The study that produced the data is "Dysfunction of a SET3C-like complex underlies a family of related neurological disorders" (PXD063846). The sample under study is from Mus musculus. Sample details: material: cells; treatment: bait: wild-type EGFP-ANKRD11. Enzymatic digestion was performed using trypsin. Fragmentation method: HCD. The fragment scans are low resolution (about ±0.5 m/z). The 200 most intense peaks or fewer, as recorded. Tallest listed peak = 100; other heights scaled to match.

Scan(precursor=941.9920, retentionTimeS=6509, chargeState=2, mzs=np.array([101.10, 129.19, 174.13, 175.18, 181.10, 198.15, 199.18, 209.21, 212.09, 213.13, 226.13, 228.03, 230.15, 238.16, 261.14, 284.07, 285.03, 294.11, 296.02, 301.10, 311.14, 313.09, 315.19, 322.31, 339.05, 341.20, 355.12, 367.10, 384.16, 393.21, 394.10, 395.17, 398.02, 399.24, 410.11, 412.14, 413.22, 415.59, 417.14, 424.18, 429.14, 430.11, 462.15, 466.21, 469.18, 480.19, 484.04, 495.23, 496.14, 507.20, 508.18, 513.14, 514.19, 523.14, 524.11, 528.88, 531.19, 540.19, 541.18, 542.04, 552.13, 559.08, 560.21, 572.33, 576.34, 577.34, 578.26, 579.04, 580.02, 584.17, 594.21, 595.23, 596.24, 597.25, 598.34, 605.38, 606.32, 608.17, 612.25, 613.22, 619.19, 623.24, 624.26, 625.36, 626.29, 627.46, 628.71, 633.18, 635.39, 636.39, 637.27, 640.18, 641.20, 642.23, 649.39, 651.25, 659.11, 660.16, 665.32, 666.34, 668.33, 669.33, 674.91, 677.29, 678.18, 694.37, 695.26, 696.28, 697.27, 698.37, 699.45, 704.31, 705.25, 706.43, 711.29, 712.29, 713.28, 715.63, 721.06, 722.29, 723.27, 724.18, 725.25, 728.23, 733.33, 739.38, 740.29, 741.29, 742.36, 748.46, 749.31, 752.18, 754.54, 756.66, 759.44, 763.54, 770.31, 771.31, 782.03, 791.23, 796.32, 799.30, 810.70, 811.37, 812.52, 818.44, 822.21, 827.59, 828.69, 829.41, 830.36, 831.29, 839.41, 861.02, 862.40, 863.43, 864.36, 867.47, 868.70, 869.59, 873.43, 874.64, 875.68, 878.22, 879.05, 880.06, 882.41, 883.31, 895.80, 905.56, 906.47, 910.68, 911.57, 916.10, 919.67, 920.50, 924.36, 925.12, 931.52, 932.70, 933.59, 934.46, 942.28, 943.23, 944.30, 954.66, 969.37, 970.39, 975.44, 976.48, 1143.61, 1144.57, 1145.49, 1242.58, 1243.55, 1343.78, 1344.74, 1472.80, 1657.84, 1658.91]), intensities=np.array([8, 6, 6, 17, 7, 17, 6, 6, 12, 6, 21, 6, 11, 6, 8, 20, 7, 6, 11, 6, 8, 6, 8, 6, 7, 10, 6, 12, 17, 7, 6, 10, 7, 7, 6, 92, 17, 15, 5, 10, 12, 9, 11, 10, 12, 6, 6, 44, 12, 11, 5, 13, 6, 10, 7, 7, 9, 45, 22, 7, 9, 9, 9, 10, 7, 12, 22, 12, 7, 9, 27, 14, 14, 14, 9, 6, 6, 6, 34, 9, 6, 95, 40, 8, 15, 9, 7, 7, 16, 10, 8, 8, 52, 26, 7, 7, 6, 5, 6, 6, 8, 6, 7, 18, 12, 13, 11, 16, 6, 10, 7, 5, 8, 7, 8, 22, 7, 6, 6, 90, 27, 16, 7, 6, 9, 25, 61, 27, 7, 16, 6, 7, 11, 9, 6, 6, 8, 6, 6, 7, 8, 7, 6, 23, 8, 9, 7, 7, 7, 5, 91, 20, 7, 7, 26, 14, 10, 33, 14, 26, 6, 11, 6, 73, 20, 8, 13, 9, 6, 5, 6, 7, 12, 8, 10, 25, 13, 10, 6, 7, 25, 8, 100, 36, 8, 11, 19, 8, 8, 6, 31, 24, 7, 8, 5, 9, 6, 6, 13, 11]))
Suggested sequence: (+57.02)-APGEQTVPALNLQNAFR
Probability correct: 85%
Alternative assignments: none found
Modifications: carbamidomethylation on the N-terminus
Elemental formula: C82H131N25O26
Calculated monoisotopic mass: 1881.9697 Da
Intensity explained: 35%
Bonds covered: 13 of 16
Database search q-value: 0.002
Precursor neutral mass: 1881.969 Da
Fragment matches:
ion	m/z
y1	175.18
y3	393.21
y4	507.20
y5	635.39
y6	748.46
y7	862.40
y8	975.44
y10	1143.61
y10^2	572.33
y11	1242.58
y12	1343.78
y15	1657.84
y15^2	829.41
y16^2	878.22
b2	226.13
b4	412.14
b5	540.19
b6	641.20
b7	740.29
b5-NH3	523.14
b6-H2O	623.24
b7-H2O	722.29
b14-H2O	1472.80
a1	101.10
a2	198.15
a4	384.16
a7	712.29
b4+i	413.22
b5+i	541.18
b6-H2O+i	624.26
b6+i	642.23
b7+i	741.29
y6+i	749.31
y7+i	863.43
y8+i	976.48
y10+i	1144.57
y11+i	1243.55
y12+i	1344.74
y15+i	1658.91